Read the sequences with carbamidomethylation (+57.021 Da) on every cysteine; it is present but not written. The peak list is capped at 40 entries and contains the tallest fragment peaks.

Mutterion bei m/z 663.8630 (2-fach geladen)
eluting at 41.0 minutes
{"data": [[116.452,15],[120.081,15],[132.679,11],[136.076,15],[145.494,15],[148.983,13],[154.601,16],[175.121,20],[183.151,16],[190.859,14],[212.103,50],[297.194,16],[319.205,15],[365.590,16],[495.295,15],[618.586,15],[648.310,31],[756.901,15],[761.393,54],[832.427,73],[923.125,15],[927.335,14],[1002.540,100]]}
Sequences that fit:
#1 GGPLGLALGTEWR, secure
Calculated mass: 1325.7092 Da
Precursor mass error: +1.7 ppm
Cleavages seen: 6 of 12
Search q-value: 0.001
Precursor neutral mass: 1325.711 Da
Peak assignments:
| m/z | ion |
|---|---|
| 1002.540 | y9 |
| 832.427 | y7 |
| 761.393 | y6 |
| 212.103 | b3 |
| 648.310 | y5 |
| 175.121 | y1 |
| 495.295 | b6 |

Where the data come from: The protease used was trypsin. Run on Q Exactive, fragmented with HCD.